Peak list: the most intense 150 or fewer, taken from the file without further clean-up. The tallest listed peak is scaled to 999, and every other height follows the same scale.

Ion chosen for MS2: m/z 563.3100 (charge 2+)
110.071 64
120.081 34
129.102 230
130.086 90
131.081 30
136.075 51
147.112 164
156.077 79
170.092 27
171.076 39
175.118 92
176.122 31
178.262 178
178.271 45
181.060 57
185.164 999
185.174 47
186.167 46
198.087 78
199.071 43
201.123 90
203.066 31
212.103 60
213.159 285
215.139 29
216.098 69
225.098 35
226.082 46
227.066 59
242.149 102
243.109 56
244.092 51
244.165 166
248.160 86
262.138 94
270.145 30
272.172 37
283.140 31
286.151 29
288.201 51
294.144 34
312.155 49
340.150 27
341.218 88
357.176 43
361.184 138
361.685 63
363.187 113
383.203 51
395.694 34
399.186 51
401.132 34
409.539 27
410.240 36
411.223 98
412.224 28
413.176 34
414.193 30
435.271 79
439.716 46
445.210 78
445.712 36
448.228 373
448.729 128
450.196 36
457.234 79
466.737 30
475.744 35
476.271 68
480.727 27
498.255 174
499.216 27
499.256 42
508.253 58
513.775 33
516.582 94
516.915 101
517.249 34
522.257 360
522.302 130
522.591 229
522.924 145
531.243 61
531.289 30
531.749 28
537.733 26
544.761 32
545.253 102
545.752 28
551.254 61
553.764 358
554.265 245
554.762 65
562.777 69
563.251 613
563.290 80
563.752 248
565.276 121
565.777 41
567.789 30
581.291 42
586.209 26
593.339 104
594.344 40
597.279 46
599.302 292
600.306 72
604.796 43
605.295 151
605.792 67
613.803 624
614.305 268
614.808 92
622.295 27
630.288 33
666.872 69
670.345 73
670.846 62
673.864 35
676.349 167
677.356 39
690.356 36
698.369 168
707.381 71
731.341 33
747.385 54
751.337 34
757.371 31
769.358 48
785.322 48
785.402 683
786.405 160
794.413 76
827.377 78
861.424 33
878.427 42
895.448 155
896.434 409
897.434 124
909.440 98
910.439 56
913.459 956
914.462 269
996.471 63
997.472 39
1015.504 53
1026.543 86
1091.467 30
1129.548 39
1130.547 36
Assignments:
129.102  y1-18
130.086  y1-17
136.075  immonium Y
147.112  y1
185.164  a2
186.167  a2 iso1
198.087  int(QS-18)
201.123  int(VT)
213.159  b2
216.098  int(QS)
242.149  int(IQ)
248.160  y2
341.218  b3
410.240  b4-18
411.223  y3
412.224  y3 iso1
448.228  y8-18^2
448.729  y8-18^2 iso1
457.234  y8^2
498.255  y4
499.256  y4 iso1
513.775  y9^2
581.291  y5-18
599.302  y5
600.306  y5 iso1
698.369  y6
785.402  y7
786.405  y7 iso1
895.448  y8-18
896.434  y8-17
897.434  y8-17 iso1
913.459  y8
914.462  y8 iso1
1026.543  y9
Interpretation: VIQSVTSYTK
Confidence in the match: 0.99
Modified residues: none | Molecular formula: C50H84N12O17 | Calculated monoisotopic mass: 1124.6077 Da | Bonds covered: 9 of 9 | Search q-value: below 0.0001 | Protein match: Auxilin (DNAJC6, A0A2I3LYB6) | Location: 109-118 | Neutral mass: 1124.605 Da | Order not fixed by the main ion series: none

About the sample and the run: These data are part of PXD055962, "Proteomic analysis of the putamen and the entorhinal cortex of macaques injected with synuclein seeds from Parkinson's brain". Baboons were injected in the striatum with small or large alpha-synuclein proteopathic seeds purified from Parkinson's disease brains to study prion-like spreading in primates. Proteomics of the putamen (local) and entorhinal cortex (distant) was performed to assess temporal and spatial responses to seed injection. Sample details: organism: Papio (baboon). The protease used was trypsin. Data were collected with HCD fragmentation on Orbitrap Fusion Lumos.